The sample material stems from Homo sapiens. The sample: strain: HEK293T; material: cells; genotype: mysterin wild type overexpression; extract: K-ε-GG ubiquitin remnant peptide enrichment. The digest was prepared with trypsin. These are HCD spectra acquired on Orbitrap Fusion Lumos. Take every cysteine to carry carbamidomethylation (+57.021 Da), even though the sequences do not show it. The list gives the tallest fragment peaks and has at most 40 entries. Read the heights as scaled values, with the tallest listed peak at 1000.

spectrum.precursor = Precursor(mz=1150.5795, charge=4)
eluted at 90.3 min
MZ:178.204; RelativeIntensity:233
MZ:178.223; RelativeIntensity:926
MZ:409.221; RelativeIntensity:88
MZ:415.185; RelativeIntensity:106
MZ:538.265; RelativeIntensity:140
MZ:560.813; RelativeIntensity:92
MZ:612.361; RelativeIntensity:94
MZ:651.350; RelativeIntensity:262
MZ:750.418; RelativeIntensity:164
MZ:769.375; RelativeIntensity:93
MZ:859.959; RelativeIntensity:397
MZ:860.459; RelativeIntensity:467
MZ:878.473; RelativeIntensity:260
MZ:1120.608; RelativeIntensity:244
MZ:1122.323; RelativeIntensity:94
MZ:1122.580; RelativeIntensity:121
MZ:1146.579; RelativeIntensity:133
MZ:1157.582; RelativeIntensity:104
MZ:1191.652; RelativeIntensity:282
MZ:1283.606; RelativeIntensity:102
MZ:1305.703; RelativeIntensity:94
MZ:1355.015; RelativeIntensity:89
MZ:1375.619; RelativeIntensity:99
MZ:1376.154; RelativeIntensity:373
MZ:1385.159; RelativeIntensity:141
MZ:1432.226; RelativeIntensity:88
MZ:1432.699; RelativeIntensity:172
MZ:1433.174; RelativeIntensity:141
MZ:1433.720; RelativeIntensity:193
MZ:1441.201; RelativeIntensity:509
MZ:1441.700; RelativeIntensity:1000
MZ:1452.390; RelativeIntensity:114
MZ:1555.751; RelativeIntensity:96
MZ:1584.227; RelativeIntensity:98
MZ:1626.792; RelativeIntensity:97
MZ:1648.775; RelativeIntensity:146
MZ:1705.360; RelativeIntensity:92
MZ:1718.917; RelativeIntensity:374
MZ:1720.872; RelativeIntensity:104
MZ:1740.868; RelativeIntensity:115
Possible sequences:
1. RGWVLGPNNYYSFASQQQKPEDTTIPSTELAK[GG]QVIEYAR, 0.90
Molecular formula: C205H312N56O65
Monoisotopic mass: 4598.2830 Da
Mass error: +1.3 ppm
Explained intensity: 62%
Bond coverage: 11 of 38
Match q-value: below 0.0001
Species: Homo sapiens
Precursor neutral mass: 4598.289 Da
Order not shown by the fragments: R1-L5, G6-Y10, Y11-D22, T23-I25, P26-L30, Y37-R39
Peak identities:
MZ:178.204; RelativeIntensity:233; label:none
MZ:178.223; RelativeIntensity:926; label:none
MZ:409.221; RelativeIntensity:88; label:y3
MZ:415.185; RelativeIntensity:106; label:PSTE internal
MZ:538.265; RelativeIntensity:140; label:y4
MZ:560.813; RelativeIntensity:92; label:y8^2+
MZ:612.361; RelativeIntensity:94; label:b5
MZ:651.350; RelativeIntensity:262; label:y5
MZ:750.418; RelativeIntensity:164; label:y6
MZ:769.375; RelativeIntensity:93; label:b13-NH3^2+
MZ:859.959; RelativeIntensity:397; label:y14^2+
MZ:860.459; RelativeIntensity:467; label:y7-H2O
MZ:878.473; RelativeIntensity:260; label:y7
MZ:1120.608; RelativeIntensity:244; label:y8
MZ:1122.323; RelativeIntensity:94; label:none
MZ:1122.580; RelativeIntensity:121; label:none
MZ:1146.579; RelativeIntensity:133; label:none
MZ:1157.582; RelativeIntensity:104; label:b10
MZ:1191.652; RelativeIntensity:282; label:y9
MZ:1283.606; RelativeIntensity:102; label:b22^2+
MZ:1305.703; RelativeIntensity:94; label:none
MZ:1355.015; RelativeIntensity:89; label:none
MZ:1375.619; RelativeIntensity:99; label:none
MZ:1376.154; RelativeIntensity:373; label:b24-NH3^2+
MZ:1385.159; RelativeIntensity:141; label:none
MZ:1432.226; RelativeIntensity:88; label:none
MZ:1432.699; RelativeIntensity:172; label:b25-NH3^2+
MZ:1433.174; RelativeIntensity:141; label:none
MZ:1433.720; RelativeIntensity:193; label:none
MZ:1441.201; RelativeIntensity:509; label:b25^2+
MZ:1441.700; RelativeIntensity:1000; label:b25^2+ 13C
MZ:1452.390; RelativeIntensity:114; label:none
MZ:1555.751; RelativeIntensity:96; label:none
MZ:1584.227; RelativeIntensity:98; label:none
MZ:1626.792; RelativeIntensity:97; label:none
MZ:1648.775; RelativeIntensity:146; label:none
MZ:1705.360; RelativeIntensity:92; label:none
MZ:1718.917; RelativeIntensity:374; label:y14
MZ:1720.872; RelativeIntensity:104; label:none
MZ:1740.868; RelativeIntensity:115; label:none